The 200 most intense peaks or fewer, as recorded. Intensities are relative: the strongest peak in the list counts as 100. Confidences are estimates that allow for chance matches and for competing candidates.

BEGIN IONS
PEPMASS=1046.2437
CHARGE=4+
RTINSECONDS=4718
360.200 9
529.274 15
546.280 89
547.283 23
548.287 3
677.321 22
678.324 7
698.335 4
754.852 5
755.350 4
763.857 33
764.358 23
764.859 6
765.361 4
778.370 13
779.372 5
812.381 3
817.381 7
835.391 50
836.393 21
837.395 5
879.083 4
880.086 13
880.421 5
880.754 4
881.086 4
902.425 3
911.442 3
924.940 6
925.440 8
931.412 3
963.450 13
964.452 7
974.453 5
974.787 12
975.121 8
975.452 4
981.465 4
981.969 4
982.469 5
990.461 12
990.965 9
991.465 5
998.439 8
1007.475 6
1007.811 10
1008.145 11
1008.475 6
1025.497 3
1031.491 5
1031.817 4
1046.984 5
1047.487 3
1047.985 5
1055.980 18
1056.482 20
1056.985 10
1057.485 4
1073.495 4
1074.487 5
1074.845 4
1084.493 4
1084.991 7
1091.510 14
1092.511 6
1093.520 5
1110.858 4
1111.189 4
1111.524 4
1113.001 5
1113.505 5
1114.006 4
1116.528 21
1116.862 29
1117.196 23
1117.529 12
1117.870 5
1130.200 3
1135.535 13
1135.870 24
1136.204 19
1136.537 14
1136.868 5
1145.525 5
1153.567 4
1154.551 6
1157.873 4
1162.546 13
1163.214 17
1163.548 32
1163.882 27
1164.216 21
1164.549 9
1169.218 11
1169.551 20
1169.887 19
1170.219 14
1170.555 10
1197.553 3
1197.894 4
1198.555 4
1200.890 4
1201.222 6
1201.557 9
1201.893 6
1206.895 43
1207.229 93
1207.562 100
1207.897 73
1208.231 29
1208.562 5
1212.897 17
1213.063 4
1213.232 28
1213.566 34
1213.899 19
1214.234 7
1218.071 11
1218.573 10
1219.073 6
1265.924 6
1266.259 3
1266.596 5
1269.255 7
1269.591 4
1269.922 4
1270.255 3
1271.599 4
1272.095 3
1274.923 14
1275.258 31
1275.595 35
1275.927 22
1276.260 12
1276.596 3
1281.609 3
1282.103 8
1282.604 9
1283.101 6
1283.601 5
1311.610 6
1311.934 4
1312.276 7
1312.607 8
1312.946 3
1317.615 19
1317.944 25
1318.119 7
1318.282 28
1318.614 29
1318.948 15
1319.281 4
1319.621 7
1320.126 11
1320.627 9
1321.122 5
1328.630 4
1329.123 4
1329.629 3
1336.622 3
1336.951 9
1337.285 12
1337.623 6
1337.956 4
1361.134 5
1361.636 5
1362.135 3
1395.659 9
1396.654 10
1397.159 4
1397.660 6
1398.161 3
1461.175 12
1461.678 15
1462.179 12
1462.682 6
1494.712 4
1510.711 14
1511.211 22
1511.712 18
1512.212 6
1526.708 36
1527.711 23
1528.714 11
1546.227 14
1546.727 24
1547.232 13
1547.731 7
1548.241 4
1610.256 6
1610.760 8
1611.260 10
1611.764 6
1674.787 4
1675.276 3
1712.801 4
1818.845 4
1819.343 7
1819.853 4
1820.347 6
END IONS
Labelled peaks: 360.20 -> y3 +QGR; 546.28 -> y4 +W; 677.32 -> y5 +M; 778.37 -> y6 +T; 835.39 -> y7 +G; 963.45 -> y8 +Q; 1091.51 -> y9 +Q; 1162.55 -> y10 +A; 1328.63 -> y25²⁺; 529.27 -> b5; 1025.50 -> b11; 1153.57 -> b12 +Q; 1395.66 -> b14 +QN; 698.34 -> b14²⁺; 1526.71 -> b15 +M; 763.86 -> b15²⁺; 812.38 -> b16²⁺ +P; 924.94 -> b18²⁺ +PQ; 990.46 -> b19²⁺ +M; 1055.98 -> b20²⁺ +M; 1084.49 -> b21²⁺ +G; 1113.00 -> b22²⁺ +G; 1218.07 -> b24²⁺ +PI; 1282.10 -> b25²⁺ +Q; 1317.62 -> b26²⁺ +A; 1361.13 -> b27²⁺ +S; 1396.65 -> b28²⁺ +A; 1461.18 -> b29²⁺ +E; 1510.71 -> b30²⁺ +V; 1546.23 -> b31²⁺ +A; 1610.26 -> b32²⁺ +Q; 1818.85 -> b36²⁺; 817.38 -> y7-H2O; 1073.50 -> y9-H2O; 1074.49 -> y9-NH3; 1145.53 -> y10-NH3; 1271.60 -> y24-NH3²⁺; 754.85 -> b15-H2O²⁺; 547.28 -> y4+i; 548.29 -> y4+2i; 678.32 -> y5+i; 755.35 -> b15-H2O²⁺+i; 764.36 -> b15²⁺+i; 764.86 -> b15²⁺+2i; 765.36 -> b15²⁺+3i; 779.37 -> y6+i; 836.39 -> y7+i; 837.40 -> y7+2i; 925.44 -> b18²⁺+i; 964.45 -> y8+i; 990.97 -> b19²⁺+i; 991.47 -> b19²⁺+2i; 1056.48 -> b20²⁺+i; 1056.99 -> b20²⁺+2i; 1057.49 -> b20²⁺+3i; 1084.99 -> b21²⁺+i; 1092.51 -> y9+i; 1093.52 -> y9+2i; 1113.51 -> b22²⁺+i; 1114.01 -> b22²⁺+2i; 1218.57 -> b24²⁺+i; 1219.07 -> b24²⁺+2i; 1272.10 -> y24-NH3²⁺+i; 1282.60 -> b25²⁺+i; 1283.10 -> b25²⁺+2i; 1283.60 -> b25²⁺+3i; 1318.12 -> b26²⁺+i; 1329.12 -> y25²⁺+i; 1329.63 -> y25²⁺+2i; 1361.64 -> b27²⁺+i; 1362.14 -> b27²⁺+2i; 1397.16 -> b28²⁺+i; 1397.66 -> b28²⁺+2i; 1398.16 -> b28²⁺+3i; 1461.68 -> b29²⁺+i; 1462.18 -> b29²⁺+2i; 1462.68 -> b29²⁺+3i; 1511.21 -> b30²⁺+i; 1511.71 -> b30²⁺+2i; 1512.21 -> b30²⁺+3i; 1527.71 -> b15+i; 1528.71 -> b15+2i; 1546.73 -> b31²⁺+i; 1547.23 -> b31²⁺+2i; 1547.73 -> b31²⁺+3i; 1610.76 -> b32²⁺+i; 1611.26 -> b32²⁺+2i; 1611.76 -> b32²⁺+3i; 1819.34 -> b36²⁺+i; 1819.85 -> b36²⁺+2i; 1820.35 -> b36²⁺+3i
Shortlist:
* DRVSAPPGSSAQQNMPPQMMGGPIQASAEVAQQGTMWQGR (secure, 99%)
Calculated monoisotopic mass: 4180.9299 Da
Mass error: +3.8 ppm
Bond coverage: 25 of 39
Species: Mus musculus
Precursor neutral mass: 4180.946 Da
Residues the ladder does not order: D1-A5, P6-A11, Q13-N14, P17-Q18, P23-I24, Q38-R40

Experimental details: The sample originates from Mus musculus. Conditions of this sample: strain: mouse embryonic stem cells; material: nuclear extract; treatment: DSSO cross-linking; extract: anti-ARID1A immunoprecipitation, high-pH reversed-phase fractionated. Proteolysis was carried out with trypsin. Precursors were fragmented using CID; instrument: Orbitrap Fusion Lumos.